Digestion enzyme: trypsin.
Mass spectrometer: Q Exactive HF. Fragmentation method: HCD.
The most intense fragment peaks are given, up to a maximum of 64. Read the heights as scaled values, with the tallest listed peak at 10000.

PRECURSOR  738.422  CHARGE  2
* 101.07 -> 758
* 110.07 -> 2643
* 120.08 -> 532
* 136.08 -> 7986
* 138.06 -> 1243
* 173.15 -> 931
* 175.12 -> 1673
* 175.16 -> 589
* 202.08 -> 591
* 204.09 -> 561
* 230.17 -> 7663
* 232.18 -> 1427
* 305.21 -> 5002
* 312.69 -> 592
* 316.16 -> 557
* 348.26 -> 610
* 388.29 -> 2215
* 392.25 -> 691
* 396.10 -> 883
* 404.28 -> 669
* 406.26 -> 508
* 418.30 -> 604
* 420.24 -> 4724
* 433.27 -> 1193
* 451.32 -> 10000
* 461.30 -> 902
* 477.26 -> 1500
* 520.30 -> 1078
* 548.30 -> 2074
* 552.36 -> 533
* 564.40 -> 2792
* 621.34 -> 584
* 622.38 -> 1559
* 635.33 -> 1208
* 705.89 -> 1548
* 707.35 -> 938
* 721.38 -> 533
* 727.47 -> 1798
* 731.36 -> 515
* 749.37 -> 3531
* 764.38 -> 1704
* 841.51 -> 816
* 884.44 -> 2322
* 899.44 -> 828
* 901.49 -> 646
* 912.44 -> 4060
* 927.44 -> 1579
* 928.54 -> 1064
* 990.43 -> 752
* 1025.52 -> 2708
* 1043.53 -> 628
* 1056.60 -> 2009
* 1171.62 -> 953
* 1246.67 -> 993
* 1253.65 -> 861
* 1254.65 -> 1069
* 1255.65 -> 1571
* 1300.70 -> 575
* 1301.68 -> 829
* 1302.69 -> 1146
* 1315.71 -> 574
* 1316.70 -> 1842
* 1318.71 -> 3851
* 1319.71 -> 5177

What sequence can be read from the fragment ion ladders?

The 2+ precursor at m/z 738.422 corresponds to a neutral mass of 1474.829 Da.

y series, read from the C-terminus, beginning at water plus a proton (19.018):
y1 451.32: +432.30 = K(+304.21)
y2 564.40: +113.08 = L/I
y3 727.47: +163.07 = Y
y4 841.51: +114.04 = N
y5 928.54: +87.03 = S
y(n) 1056.60: +128.06 = tentatively Q, or A + G, order unknown
The whole peptide (MH+) lies 419.24 above the last y ion, matching D with the terminal +304.21

b ions in order from the N-terminus, measured from a proton (1.007):
b1 420.24: +419.23 = D with the terminal +304.21
b2 477.26: +57.02 = G
b3 548.30: +71.04 = A
b4 635.33: +87.03 = S
b5 749.37: +114.04 = N
b6 912.44: +163.07 = Y
b7 1025.52: +113.08 = L/I
What is left from the last b ion to MH+ less water: 432.31 = K(+304.21)

We match the spectrum to (tmtpro)-DGASNYLK(tmtpro), calculated mass 1474.828 Da. Caveat: nothing in these steps tells L from I.

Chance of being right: 99%
Interpreted peaks:
136.08	imm(Y)
202.08	internal-SN
305.21	cleaved tag
392.25	a1
420.24	b1
451.32	y1
477.26	b2
520.30	a3
548.30	b3
564.40	y2
635.33	b4
721.38	a5
727.47	y3
731.36	b5-18
749.37	b5
841.51	y4
884.44	a6
912.44	b6
928.54	y5
1025.52	b7
1056.60	y7